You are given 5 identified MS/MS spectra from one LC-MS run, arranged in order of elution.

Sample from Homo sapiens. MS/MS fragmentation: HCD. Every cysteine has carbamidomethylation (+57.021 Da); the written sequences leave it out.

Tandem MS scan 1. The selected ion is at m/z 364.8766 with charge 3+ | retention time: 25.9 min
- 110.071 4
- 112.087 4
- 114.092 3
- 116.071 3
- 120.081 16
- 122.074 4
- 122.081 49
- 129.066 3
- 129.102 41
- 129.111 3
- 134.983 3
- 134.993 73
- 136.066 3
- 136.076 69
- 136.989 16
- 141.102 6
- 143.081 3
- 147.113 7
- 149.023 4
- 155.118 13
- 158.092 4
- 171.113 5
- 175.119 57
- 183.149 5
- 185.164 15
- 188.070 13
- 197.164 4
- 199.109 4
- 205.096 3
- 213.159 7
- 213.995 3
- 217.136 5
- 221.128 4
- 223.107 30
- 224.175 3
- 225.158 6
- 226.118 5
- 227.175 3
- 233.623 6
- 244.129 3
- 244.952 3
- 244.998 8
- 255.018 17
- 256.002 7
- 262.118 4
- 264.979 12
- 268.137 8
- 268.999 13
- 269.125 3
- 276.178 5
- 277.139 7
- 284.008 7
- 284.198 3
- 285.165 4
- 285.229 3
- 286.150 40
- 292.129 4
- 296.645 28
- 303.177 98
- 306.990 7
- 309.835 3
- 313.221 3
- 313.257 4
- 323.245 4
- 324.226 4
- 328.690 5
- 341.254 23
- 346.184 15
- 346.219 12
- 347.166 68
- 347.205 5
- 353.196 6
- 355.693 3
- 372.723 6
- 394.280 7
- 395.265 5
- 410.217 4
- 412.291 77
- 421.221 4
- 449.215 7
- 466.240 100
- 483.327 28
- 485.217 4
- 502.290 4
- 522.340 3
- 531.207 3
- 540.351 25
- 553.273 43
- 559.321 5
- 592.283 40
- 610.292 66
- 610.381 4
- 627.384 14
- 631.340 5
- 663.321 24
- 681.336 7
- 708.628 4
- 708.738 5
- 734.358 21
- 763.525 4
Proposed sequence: KLVAAGSYQR, probability 99%
Taxon: Homo sapiens
Identified fragments: y1 at 175.119 | y2 at 303.177 | y3 at 466.240 | y3²⁺ at 233.623 | y4 at 553.273 | y4²⁺ at 277.139 | y5 at 610.292 | y6 at 681.336 | b3 at 341.254 | b4 at 412.291 | b5 at 483.327 | b6 at 540.351 | b7 at 627.384 | y1-NH3 at 158.092 | y2-H2O at 285.165 | y2-NH3 at 286.150 | y3-NH3 at 449.215 | y4-H2O²⁺ at 268.137 | y5-H2O at 592.283 | y5-H2O²⁺ at 296.645 | y6-H2O at 663.321 | y7-H2O at 734.358 | b2-H2O at 224.175 | b2-NH3 at 225.158 | b3-H2O at 323.245 | b3-NH3 at 324.226 | b4-H2O at 394.280 | b4-NH3 at 395.265 | b6-H2O at 522.340 | a3 at 313.257 | internal AG at 129.066 | internal AA at 143.081 | internal VA at 171.113 | internal LV-CO at 185.164 | internal LV at 213.159 | internal LVA at 284.198 | internal YQ at 292.129 | Imm-R-NH3 at 112.087 | Imm-Y at 136.076

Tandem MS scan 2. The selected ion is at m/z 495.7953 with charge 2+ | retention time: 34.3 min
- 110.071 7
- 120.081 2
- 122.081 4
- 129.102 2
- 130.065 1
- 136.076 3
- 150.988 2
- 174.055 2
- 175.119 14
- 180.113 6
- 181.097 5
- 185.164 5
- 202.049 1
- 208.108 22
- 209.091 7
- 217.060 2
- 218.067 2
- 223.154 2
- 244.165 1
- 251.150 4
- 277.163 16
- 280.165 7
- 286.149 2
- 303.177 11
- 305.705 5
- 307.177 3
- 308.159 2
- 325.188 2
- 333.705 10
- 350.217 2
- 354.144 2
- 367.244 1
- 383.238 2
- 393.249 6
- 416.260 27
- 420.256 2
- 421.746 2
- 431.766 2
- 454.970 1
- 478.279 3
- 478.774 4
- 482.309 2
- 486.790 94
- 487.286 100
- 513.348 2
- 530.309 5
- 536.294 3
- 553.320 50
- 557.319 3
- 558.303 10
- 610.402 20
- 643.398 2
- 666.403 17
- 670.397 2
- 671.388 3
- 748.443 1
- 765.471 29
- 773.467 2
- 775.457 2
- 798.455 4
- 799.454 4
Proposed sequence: QPVIHLQR, probability 99%
Taxon: Homo sapiens
Identified fragments: y1 at 175.119 | y2 at 303.177 | y3 at 416.260 | y4 at 553.320 | y4²⁺ at 277.163 | y5 at 666.403 | y5²⁺ at 333.705 | y6 at 765.471 | y6²⁺ at 383.238 | y7²⁺ at 431.766 | b3 at 325.188 | y2-NH3 at 286.149 | y4-NH3 at 536.294 | y6-NH3 at 748.443 | b2-H2O at 208.108 | b2-NH3 at 209.091 | b3-H2O at 307.177 | b3-NH3 at 308.159 | b4-H2O at 420.256 | b5-H2O at 557.319 | b5-NH3 at 558.303 | b6-H2O at 670.397 | b6-NH3 at 671.388 | b7-H2O at 798.455 | prec-H2O²⁺ at 486.790 | prec-NH3²⁺ at 487.286 | internal IH-CO at 223.154 | internal IH at 251.150 | internal VIH at 350.217 | Imm-H at 110.071

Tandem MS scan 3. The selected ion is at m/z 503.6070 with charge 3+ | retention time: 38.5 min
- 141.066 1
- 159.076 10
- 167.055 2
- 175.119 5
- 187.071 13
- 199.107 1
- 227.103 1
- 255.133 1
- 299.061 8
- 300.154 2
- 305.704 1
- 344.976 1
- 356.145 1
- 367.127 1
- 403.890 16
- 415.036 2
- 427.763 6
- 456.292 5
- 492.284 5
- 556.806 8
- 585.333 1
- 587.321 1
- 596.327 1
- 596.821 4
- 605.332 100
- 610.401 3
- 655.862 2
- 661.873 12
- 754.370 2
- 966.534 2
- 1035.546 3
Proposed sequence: DALPEEIREPALR, probability 99%
Taxon: Homo sapiens
Identified fragments: y1 at 175.119 | y4 at 456.292 | y5 at 585.333 | y7²⁺ at 427.763 | y8²⁺ at 492.284 | y9²⁺ at 556.806 | y10²⁺ at 605.332 | y10³⁺ at 403.890 | y11²⁺ at 661.873 | b2 at 187.071 | b3 at 300.154 | y8-NH3 at 966.534 | y10-H2O²⁺ at 596.327 | y10-NH3²⁺ at 596.821 | a2 at 159.076 | internal PE-CO at 199.107 | internal PE at 227.103 | internal PEE at 356.145 | internal PEEIRE at 754.370

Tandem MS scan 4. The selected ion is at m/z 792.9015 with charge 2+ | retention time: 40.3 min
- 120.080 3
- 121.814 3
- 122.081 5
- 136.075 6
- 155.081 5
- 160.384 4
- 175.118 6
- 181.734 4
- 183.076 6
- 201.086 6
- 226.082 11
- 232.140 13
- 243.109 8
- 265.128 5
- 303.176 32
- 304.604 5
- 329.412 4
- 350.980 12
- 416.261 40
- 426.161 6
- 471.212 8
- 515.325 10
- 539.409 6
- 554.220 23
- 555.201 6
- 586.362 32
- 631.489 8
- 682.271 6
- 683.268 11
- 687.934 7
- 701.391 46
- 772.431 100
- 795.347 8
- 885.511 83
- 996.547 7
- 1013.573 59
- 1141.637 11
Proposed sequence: EAENQQLADAVLAGR, probability 99%
Taxon: Homo sapiens
Identified fragments: y1 at 175.118 | y2 at 232.140 | y3 at 303.176 | y4 at 416.261 | y5 at 515.325 | y6 at 586.362 | y7 at 701.391 | y8 at 772.431 | y9 at 885.511 | y10 at 1013.573 | y11 at 1141.637 | b2 at 201.086 | y10-NH3 at 996.547 | b2-H2O at 183.076 | b4-H2O at 426.161 | b5-H2O at 554.220 | b5-NH3 at 555.201 | b6-H2O at 682.271 | b6-NH3 at 683.268 | internal NQ at 243.109

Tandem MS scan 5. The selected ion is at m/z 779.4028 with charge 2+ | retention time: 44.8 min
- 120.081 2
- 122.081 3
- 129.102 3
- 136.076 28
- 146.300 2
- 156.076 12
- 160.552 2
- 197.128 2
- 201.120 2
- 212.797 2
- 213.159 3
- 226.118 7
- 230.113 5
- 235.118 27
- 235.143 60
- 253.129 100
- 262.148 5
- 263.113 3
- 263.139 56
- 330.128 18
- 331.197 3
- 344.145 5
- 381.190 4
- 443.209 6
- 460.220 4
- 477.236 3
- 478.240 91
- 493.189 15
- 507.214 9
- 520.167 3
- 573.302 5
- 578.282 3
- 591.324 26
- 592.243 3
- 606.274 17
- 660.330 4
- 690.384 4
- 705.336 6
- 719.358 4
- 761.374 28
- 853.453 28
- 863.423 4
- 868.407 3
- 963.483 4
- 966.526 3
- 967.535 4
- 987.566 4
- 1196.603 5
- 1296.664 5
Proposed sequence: VYVDDIYVIPQPH, probability 99%
Taxon: Homo sapiens
Identified fragments: y1 at 156.076 | y2 at 253.129 | y3 at 381.190 | y4 at 478.240 | y5 at 591.324 | y6 at 690.384 | y7 at 853.453 | y8 at 966.526 | y10 at 1196.603 | b2 at 263.139 | b4 at 477.236 | b6 at 705.336 | b7 at 868.407 | y2-H2O at 235.118 | a2 at 235.143 | internal VI at 213.159 | internal PQ at 226.118 | internal VDD at 330.128 | internal DDI at 344.145 | internal YVDD at 493.189 | Imm-Y at 136.076 | y8 M+1 at 967.535